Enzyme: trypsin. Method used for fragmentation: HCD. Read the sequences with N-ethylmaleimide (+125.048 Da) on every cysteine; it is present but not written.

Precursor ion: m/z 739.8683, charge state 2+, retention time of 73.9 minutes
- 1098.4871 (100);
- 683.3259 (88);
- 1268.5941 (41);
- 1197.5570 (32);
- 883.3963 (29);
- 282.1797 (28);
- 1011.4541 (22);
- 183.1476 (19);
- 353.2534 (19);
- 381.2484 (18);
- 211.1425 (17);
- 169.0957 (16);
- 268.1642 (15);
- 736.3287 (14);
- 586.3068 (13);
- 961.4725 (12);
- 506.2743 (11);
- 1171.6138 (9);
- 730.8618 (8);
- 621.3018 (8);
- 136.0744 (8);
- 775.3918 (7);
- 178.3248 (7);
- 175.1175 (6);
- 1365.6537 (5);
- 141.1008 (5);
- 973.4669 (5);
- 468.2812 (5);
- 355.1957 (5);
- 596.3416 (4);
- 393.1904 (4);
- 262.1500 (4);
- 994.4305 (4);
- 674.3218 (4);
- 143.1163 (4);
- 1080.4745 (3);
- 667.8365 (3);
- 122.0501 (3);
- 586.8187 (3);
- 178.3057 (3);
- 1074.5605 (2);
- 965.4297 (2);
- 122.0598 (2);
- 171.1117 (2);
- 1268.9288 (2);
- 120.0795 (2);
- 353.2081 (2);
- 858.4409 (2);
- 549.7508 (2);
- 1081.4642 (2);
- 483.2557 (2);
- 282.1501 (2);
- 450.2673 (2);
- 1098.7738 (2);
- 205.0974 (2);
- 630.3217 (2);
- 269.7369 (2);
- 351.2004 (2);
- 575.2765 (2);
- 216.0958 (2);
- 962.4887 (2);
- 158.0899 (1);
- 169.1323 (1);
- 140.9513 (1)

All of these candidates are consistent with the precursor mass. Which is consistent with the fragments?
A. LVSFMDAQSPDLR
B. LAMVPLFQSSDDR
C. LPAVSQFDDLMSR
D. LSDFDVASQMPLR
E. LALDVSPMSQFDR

Choose C, LPAVSQFDDLMSR. Match counts for b and y ions: 3 for A, 4 for B, 21 for C, 3 for D and 3 for E.

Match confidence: 0.99
Peaks accounted for: 1098.4871: y9 | 683.3259: y12 2+ | 1268.5941: y11 | 1197.5570: y10 | 883.3963: y7 | 282.1797: b3 | 1011.4541: y8 | 183.1476: a2 | 353.2534: a4 | 381.2484: b4 | 211.1425: b2 | 169.0957: int. PA | 268.1642: int. PAV | 736.3287: y6 | 506.2743: y4 | 730.8618: precursor-H2O 2+ | 621.3018: y5 | 175.1175: y1 | 1365.6537: y12 | 141.1008: int. PA-CO | 973.4669: b9 | 468.2812: b5 | 355.1957: int. PAVS | 596.3416: b6 | 393.1904: y3 | 262.1500: y2 | 994.4305: y8-NH3 | 674.3218: y12-H2O 2+ | 143.1163: int. AV-CO | 1080.4745: y9-H2O | 171.1117: int. AV | 120.0795: imm. F | 858.4409: b8 | 549.7508: y9 2+ | 1081.4642: y9-NH3 | 483.2557: int. PAVSQ | 450.2673: b5-H2O | 630.3217: int. PAVSQF | 216.0958: int. SQ | 158.0899: y1-NH3